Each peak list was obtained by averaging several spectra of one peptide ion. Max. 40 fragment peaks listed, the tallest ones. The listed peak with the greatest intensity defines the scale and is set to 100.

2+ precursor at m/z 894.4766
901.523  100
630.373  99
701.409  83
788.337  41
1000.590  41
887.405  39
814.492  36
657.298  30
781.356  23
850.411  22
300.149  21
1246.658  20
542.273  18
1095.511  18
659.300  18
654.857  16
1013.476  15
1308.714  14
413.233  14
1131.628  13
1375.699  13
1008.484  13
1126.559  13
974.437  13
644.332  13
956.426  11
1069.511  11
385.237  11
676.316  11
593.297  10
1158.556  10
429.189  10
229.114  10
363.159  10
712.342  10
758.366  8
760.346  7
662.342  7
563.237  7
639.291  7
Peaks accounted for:
* 630.373 = y6+
* 701.409 = y7+ +A
* 814.492 = y8+ +L
* 901.523 = y9+ +S
* 1000.590 = y10+ +V
* 1131.628 = y11+ +M
* 1246.658 = y12+ +D
* 1375.699 = y13+ +E
* 229.114 = b2+ +VE
* 300.149 = b3+ +A
* 413.233 = b4+ +L
* 542.273 = b5+ +E
* 657.298 = b6+ +D
* 788.337 = b7+ +M
* 887.405 = b8+ +V
* 974.437 = b9+ +S
* 1158.556 = b11+ +LA
* 639.291 = b6-H2O+
* 956.426 = b9-H2O+
* 1069.511 = b10-H2O+
* 385.237 = a4+
* 760.346 = a7+
* 429.189 = int. ALED
Suggested sequence: VEALEDMVSLAPSSLVK
Match confidence: 99%
Modified residues: none; Formula: C78H134N18O27S; Monoisotopic mass: 1786.9387 Da; Intensity explained: 74%

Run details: The origin of the sample is Zea mays. Acquired with CID fragmentation.